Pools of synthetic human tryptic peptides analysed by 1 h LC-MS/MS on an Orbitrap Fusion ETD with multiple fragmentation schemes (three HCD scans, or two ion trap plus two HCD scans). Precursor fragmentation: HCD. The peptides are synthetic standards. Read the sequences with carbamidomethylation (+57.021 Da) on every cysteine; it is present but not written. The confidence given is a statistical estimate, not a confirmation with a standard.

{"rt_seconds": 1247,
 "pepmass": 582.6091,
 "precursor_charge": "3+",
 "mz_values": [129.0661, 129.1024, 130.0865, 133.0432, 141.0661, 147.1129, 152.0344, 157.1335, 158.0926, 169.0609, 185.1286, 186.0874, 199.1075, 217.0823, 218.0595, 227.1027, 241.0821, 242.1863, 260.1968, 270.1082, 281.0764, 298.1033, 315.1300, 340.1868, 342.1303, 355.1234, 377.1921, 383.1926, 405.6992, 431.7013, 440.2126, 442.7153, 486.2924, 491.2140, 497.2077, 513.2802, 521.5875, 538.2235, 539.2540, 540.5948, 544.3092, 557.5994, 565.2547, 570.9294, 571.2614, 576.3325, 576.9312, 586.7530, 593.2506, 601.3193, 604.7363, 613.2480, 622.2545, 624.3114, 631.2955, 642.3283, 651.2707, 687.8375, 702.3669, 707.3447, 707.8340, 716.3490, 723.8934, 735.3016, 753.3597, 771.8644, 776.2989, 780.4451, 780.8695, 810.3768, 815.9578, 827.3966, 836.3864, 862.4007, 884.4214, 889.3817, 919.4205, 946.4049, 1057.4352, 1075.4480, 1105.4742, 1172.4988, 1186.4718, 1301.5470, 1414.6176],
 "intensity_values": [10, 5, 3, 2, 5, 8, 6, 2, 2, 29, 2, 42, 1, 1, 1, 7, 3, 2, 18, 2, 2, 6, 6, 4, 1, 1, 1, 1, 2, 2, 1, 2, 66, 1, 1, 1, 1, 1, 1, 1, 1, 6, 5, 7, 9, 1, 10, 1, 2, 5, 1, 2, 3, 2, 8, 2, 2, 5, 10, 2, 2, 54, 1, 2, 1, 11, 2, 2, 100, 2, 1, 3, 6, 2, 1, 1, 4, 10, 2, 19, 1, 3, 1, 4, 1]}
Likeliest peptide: GQEGIRGEGCTDPEIK
ID confidence: 99%
Molecular formula: C70H116N22O28S | Calculated monoisotopic mass: 1744.8050 Da | Explained intensity: 77% | Cleavages seen: 12 of 15 | Measured neutral mass: 1744.805 Da | Order not shown by the fragments: G1-Q2, G7-E8, P13-E14
Interpreted peaks:
y_1-H2O 129.1024
y_1-NH3 130.0865
immonium C(cam) 133.0432
y_1 147.1129
a_2 158.0926
b_2-NH3 169.0609
b_2 186.0874
internal PE-CO 199.1075
internal TD 217.0823
internal GC 218.0595
internal PE 227.1027
y_2-H2O 242.1863
y_2 260.1968
b_3-NH3 298.1033
b_3 315.1300
internal PEI 340.1868
internal DPE 342.1303
b_4-NH3 355.1234
y_7++ 431.7013
b_9++ 442.7153
y_4 486.2924
precursor-NH3+++ 576.9312
y_5 601.3193
b_12-NH3++ 622.2545
b_6-NH3 624.3114
y_11++ 631.2955
y_12++ 687.8375
y_6 702.3669
y_13-H2O++ 707.3447
y_13-NH3++ 707.8340
y_13++ 716.3490
b_14-NH3++ 735.3016
y_14-H2O++ 771.8644
y_14++ 780.8695
b_8-NH3 810.3768
b_8 827.3966
y_15-NH3++ 836.3864
y_7 862.4007
b_9 884.4214
y_8 919.4205
y_10 1105.4742